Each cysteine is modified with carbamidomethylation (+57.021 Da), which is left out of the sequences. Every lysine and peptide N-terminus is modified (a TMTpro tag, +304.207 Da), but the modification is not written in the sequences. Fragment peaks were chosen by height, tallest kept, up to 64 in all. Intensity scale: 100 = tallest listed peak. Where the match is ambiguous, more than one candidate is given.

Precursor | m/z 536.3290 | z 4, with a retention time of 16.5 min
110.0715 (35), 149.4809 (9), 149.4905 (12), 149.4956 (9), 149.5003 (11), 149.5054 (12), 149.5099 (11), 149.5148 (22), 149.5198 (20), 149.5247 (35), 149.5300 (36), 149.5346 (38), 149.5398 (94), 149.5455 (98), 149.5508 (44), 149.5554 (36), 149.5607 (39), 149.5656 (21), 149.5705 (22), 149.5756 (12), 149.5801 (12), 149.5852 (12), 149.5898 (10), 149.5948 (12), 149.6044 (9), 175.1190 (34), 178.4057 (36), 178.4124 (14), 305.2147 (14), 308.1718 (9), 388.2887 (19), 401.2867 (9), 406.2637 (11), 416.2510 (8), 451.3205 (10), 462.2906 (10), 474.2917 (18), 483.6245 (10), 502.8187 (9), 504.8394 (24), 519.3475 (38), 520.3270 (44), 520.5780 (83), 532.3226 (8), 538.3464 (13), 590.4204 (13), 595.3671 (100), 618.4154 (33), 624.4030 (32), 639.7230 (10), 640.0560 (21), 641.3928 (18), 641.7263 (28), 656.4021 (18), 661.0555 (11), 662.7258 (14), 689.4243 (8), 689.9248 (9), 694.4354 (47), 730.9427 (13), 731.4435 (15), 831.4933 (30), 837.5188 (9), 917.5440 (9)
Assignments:
175.1190  y1 +R
401.2867  y3 +LL
538.3464  y4 +H
595.3671  y5 +G
694.4354  y6 +V
831.4933  y7 +H
416.2510  y7++
689.4243  y9++ +NK
406.2637  b1 +T
519.3475  b2 +L
618.4154  b3 +V
656.4021  b6++ +M[Oxidation]NK
483.6245  b7+++ +H
590.4204  a3
520.3270  parent-CH4SO++++
308.1718  GHL internal
110.0715  immonium H
305.2147  tag ion
520.5780  parent-CH4SO++++ isotope
689.9248  y9++ isotope
Best match: TLVM[Oxidation]NKHVGHLLR
Estimated confidence: fairly high, 90%
Modifications: oxidation on M4
Formula: C83[13C]14H166N24[15N]4O23S
Monoisotopic mass: 2141.2752 Da
Intensity explained: 37%
Bond coverage: 10 of 12
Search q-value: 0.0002
Protein: Glutathione synthetase (GSS, P48637)
Taxon: Homo sapiens

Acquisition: The sample material stems from Homo sapiens. Sample conditions: strain: HCT116; material: cell lysate; extract: soluble fraction after 48-58 °C heat gradient; multiplexed treatments: water control, O-acetyl-ADP-ribose, ADP-ribose, nicotinamide, NAD, AMP (1 mM each). Digestion: trypsin. Instrument used: Orbitrap Fusion Lumos. Fragmentation used: HCD.